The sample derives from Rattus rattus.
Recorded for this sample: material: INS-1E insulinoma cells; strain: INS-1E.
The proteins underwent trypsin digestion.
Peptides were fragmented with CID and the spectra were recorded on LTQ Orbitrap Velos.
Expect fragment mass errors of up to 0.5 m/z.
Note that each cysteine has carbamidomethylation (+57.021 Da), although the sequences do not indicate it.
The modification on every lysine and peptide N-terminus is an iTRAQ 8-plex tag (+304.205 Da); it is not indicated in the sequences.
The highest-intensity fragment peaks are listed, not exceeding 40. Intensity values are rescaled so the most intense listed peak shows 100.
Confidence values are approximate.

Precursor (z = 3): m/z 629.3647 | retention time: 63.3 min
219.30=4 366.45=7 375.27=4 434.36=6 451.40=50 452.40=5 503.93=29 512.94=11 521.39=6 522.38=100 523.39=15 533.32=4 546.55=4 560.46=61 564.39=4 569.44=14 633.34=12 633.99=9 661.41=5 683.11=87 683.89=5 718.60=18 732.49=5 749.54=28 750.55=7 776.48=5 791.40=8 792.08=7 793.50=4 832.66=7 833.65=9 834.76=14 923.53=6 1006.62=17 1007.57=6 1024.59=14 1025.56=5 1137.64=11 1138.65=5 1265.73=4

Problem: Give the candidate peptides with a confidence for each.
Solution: EVGADFTIQVAK (secure, 99%)

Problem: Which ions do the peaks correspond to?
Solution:
y2 522.38
b10++ 683.11
b8-H2O++ 560.46
y1 451.40
b7-H2O++ 503.93
y4 749.54
b11++ 718.60
b7-H2O 1006.62
y2 isotope 523.39
b7 1024.59
b8++ 569.44
b9++ 633.34
b8 1137.64
b7++ 512.94
y4 isotope 750.55
b6 923.53
b7-H2O isotope 1007.57
b8 isotope 1138.65
b5 776.48
y4-NH3 732.49
y1 isotope 452.40
b4 661.41
b7 isotope 1025.56
b2 533.32
b9 1265.73
y4++ 375.27

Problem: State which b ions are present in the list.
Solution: b2, b4, b5, b6, b7, b8, b9, b10 and b11.